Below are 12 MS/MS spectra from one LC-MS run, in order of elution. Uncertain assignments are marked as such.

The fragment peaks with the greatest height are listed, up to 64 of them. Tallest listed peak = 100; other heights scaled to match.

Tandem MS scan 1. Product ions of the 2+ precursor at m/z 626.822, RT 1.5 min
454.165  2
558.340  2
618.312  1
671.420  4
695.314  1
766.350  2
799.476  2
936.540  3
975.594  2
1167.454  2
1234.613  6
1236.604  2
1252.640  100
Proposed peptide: GGSDHQIAPSKR
Estimated probability: 0.90
Modified residues: none | Bond coverage: 5 of 11 | Precursor neutral mass: 1251.629 Da
Ion assignments:
454.17 → b5
558.34 → y5
618.31 → p-NH3²⁺
671.42 → y6
695.31 → b7
766.35 → b8
799.48 → y7
936.54 → y8
1252.64 → p

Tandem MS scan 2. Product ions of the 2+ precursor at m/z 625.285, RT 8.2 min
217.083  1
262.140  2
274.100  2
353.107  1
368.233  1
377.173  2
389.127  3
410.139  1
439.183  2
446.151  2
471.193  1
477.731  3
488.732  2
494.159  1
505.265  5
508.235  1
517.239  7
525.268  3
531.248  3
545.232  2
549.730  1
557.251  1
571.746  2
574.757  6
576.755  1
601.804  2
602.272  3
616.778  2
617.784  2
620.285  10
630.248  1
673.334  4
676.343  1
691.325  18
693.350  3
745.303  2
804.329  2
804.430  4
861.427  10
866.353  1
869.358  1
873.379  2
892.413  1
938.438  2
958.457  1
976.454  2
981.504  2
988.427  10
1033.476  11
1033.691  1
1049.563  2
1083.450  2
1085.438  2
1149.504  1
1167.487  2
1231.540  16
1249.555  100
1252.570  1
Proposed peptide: TDGDGIADKDDK
Estimated probability: 0.99
Modified residues: none | Bond coverage: 10 of 11 | Precursor neutral mass: 1248.555 Da
Ion assignments:
217.08 → b2
262.14 → y2
274.10 → b3
377.17 → y3
389.13 → b4
446.15 → b5
488.73 → y9²⁺
505.27 → y4
508.24 → y10-H2O²⁺
517.24 → y10²⁺
574.76 → y11²⁺
602.27 → y5-H2O
616.78 → p-NH3²⁺
620.29 → y5
691.33 → y6
745.30 → b8
861.43 → y8
873.38 → b9
958.46 → y9-H2O
976.45 → y9
988.43 → b10
1033.48 → y10
1085.44 → b11-H2O
1249.56 → p

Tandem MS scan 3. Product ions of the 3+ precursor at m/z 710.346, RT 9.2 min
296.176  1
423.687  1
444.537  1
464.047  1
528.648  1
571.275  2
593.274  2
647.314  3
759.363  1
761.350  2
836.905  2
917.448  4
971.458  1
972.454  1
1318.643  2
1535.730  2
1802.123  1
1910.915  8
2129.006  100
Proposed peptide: AFTHHGHTVSHGVNDAQGTR
Estimated probability: 0.90
Modified residues: none | Bond coverage: 7 of 19 | Precursor neutral mass: 2128.016 Da
Ion assignments:
571.28 → y11²⁺
647.31 → y6
759.36 → y15-H2O²⁺
761.35 → y7
836.91 → y16²⁺
917.45 → y9
1535.73 → y15
1910.92 → y18
2129.01 → p

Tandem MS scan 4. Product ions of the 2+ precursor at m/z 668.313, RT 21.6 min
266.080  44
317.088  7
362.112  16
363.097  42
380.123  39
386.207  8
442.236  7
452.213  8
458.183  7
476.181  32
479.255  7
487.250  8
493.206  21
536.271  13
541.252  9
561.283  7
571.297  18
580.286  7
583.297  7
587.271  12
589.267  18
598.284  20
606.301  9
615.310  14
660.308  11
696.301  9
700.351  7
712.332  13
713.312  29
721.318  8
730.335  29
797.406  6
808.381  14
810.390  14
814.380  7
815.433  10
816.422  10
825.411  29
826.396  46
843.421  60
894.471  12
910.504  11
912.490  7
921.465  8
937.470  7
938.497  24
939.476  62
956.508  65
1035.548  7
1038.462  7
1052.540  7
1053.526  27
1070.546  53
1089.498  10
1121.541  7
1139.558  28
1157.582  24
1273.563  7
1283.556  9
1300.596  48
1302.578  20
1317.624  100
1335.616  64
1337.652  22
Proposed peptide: QKETQDLLNSC[Carbamidomethyl]
Estimated probability: 0.99
Modified residues: carbamidomethylation on C11 | Bond coverage: 8 of 10 | Precursor neutral mass: 1334.611 Da
Ion assignments:
266.08 → y2
362.11 → y3-H2O
363.10 → y3-NH3
380.12 → y3
386.21 → b3
476.18 → y4-NH3
487.25 → b4
493.21 → y4
589.27 → y5-NH3
598.28 → b5-NH3
615.31 → b5
712.33 → b6-H2O
713.31 → b6-NH3
721.32 → y6
730.34 → b6
825.41 → b7-H2O
826.40 → b7-NH3
843.42 → b7
938.50 → b8-H2O
939.48 → b8-NH3
956.51 → b8
1052.54 → b9-H2O
1053.53 → b9-NH3
1070.55 → b9
1139.56 → b10-H2O
1157.58 → b10
1335.62 → p

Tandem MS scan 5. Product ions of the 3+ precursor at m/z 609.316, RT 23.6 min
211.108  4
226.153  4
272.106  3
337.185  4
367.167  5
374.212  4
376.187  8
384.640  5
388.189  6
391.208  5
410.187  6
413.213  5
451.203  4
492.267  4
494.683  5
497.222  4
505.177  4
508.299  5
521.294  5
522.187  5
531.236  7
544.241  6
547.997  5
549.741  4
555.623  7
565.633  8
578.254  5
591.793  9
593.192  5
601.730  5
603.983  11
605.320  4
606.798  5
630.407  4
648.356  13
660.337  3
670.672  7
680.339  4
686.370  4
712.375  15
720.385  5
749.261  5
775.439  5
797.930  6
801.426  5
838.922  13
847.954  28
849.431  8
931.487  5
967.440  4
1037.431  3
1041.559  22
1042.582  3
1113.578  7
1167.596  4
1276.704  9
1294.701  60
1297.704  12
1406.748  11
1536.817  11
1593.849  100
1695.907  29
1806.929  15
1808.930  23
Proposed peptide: MTGLEPGVHAIH[Carbamidomethyl]IHEK
Estimated probability: 0.65
Precursor neutral mass: 1824.926 Da
Ion assignments:
272.11 → b3-H2O
391.21 → int PGVH
413.21 → y3
565.63 → y15³⁺
712.38 → y12²⁺
720.39 → y5
847.95 → y15²⁺
1041.56 → y8
1294.70 → y11
1536.82 → y13
1593.85 → y14

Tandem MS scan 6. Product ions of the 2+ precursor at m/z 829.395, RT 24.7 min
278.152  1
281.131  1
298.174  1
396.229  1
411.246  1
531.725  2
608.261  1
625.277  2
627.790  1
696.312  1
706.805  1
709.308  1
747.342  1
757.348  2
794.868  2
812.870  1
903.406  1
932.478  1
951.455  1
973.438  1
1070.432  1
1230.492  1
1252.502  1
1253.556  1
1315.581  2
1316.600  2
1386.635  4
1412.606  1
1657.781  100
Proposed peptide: ASLAAAEAANNQDYVK plus a sodium ion in place of a proton (+21.982 Da), site not determined
Estimated probability: 0.40
Precursor neutral mass: 1656.775 Da
Ion assignments:
396.23 → b5-H2O
951.46 → y8
1315.58 → y12
1386.64 → y13
1412.61 → b14
1657.78 → p

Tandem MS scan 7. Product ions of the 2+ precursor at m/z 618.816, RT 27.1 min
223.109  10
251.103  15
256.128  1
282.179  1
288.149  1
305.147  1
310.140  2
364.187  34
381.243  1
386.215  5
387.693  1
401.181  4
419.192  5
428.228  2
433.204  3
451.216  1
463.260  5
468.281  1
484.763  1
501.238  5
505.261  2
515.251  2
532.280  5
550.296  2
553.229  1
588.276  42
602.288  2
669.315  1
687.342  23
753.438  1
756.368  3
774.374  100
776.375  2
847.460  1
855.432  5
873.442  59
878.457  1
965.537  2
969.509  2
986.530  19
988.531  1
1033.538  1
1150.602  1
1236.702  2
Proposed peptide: SYLVSVSDNPR
Estimated probability: 0.99
Modified residues: none | Bond coverage: 7 of 10 | Precursor neutral mass: 1235.617 Da
Ion assignments:
223.11 → a2
251.10 → b2
364.19 → b3
386.22 → y3
387.69 → y7²⁺
463.26 → b4
484.76 → y9-H2O²⁺
501.24 → y4
532.28 → b5-H2O
588.28 → y5
687.34 → y6
756.37 → y7-H2O
774.37 → y7
855.43 → y8-H2O
873.44 → y8
969.51 → y9-NH3
986.53 → y9

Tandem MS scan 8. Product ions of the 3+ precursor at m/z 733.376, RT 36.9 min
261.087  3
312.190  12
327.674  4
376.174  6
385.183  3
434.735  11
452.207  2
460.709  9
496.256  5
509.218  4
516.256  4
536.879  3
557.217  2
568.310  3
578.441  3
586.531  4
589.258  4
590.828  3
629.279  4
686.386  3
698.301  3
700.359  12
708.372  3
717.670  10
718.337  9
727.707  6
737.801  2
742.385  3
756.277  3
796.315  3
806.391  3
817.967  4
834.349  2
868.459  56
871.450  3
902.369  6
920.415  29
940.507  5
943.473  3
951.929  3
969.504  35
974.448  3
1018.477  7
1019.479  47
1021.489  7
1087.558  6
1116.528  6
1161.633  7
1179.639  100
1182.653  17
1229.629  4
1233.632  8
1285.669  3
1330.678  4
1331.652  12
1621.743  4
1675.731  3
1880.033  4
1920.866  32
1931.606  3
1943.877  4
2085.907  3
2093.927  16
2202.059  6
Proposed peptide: K[Carbamidomethyl]MAQTTSDVPITPAGVYSFK
Estimated probability: 0.30
Precursor neutral mass: 2197.106 Da
Ion assignments:
312.19 → int PIT
434.74 → y8²⁺
460.71 → b8²⁺
516.26 → b4
700.36 → y6
727.71 → p-NH3³⁺
868.46 → y8
920.42 → b8
969.50 → y9
1019.48 → b9
1116.53 → b10
1161.63 → y11-H2O
1179.64 → y11
1229.63 → b11
1330.68 → b12

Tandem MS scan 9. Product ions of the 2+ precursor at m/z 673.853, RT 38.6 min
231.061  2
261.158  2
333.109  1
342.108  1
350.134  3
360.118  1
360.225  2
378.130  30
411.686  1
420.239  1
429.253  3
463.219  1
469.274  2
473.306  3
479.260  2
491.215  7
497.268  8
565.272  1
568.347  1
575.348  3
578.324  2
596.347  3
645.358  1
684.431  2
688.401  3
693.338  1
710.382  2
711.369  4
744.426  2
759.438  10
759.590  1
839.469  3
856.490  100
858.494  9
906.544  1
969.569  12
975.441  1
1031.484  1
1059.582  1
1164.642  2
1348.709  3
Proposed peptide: DDFLPANTLVNK
Estimated probability: 0.75
Precursor neutral mass: 1345.691 Da
Ion assignments:
231.06 → b2
261.16 → y2
350.13 → a3
360.12 → b3-H2O
360.23 → y3
378.13 → b3
420.24 → y8-NH3²⁺
429.25 → int FLPA
463.22 → a4
473.31 → y4
491.22 → b4
688.40 → y6
759.44 → y7
839.47 → y8-NH3
856.49 → y8
969.57 → y9

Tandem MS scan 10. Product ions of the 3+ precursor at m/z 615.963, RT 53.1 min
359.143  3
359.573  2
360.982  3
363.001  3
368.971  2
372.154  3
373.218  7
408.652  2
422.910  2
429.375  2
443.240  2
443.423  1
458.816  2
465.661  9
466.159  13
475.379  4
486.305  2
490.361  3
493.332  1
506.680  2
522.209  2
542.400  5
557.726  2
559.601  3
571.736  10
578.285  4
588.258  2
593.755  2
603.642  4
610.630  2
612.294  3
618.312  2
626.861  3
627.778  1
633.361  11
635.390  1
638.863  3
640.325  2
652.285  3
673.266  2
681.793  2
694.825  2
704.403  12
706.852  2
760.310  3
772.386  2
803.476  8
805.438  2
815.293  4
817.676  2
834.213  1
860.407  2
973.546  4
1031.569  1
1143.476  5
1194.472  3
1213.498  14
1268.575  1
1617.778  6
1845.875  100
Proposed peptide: GATVEFGDDIVAFIPTR plus a calcium ion in place of two protons (+37.947 Da), site not determined
Estimated probability: 0.40
Precursor neutral mass: 1844.867 Da
Ion assignments:
373.22 → y3
486.31 → y4
612.29 → y11-H2O²⁺
633.36 → y5
694.83 → y12²⁺
704.40 → y6
803.48 → y7
815.29 → b8
1031.57 → y9
1213.50 → b12

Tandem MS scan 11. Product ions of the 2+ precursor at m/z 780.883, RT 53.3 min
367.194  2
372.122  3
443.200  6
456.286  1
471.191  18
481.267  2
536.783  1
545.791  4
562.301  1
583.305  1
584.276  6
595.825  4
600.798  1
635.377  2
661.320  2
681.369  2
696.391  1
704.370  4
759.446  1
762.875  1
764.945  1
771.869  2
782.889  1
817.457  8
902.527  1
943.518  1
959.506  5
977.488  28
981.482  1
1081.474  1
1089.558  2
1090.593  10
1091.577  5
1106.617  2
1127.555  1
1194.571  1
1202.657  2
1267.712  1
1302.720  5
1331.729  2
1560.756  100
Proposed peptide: C[Pyro-carbamidomethyl]DLVIC[Carbamidomethyl]LSHLGYK
Estimated probability: 0.75
Precursor neutral mass: 1559.751 Da
Ion assignments:
367.19 → y3
372.12 → b3
471.19 → b4
536.78 → y9-H2O²⁺
545.79 → y9²⁺
584.28 → b5
704.37 → y6
771.87 → p-H2O²⁺
817.46 → y7
977.49 → y8
1081.47 → b9
1090.59 → y9
1194.57 → b10
1302.72 → y11
1560.76 → p

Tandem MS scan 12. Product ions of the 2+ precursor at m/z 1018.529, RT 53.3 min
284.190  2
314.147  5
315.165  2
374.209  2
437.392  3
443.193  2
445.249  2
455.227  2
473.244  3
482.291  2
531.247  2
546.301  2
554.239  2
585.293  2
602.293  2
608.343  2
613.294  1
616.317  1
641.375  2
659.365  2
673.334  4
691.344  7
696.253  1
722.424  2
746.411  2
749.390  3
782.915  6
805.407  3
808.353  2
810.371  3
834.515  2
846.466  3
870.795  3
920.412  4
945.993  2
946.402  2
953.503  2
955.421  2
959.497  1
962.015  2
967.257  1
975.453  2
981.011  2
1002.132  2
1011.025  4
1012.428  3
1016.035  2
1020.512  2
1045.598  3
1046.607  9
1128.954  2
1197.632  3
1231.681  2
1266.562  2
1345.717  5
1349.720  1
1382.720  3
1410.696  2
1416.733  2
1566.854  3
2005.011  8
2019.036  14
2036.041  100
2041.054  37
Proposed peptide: GGSASIFANN[Deamidated]APGGIINFISK
Estimated probability: 0.85
Modified residues: deamidation on N10 | Bond coverage: 8 of 20 | Precursor neutral mass: 2035.043 Da
Ion assignments:
455.23 → b6-H2O
473.24 → b6
602.29 → b7-H2O
608.34 → y5
673.33 → b8-H2O
691.34 → b8
834.52 → y7
920.41 → b10
981.01 → y20-H2O²⁺
1045.60 → y10
1231.68 → y12
1345.72 → y13
1410.70 → b16-H2O
1416.73 → y14
2036.04 → p

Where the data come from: The specimen is from Flavobacterium johnsoniae. Digested with trypsin. Instrument | timsTOF Pro.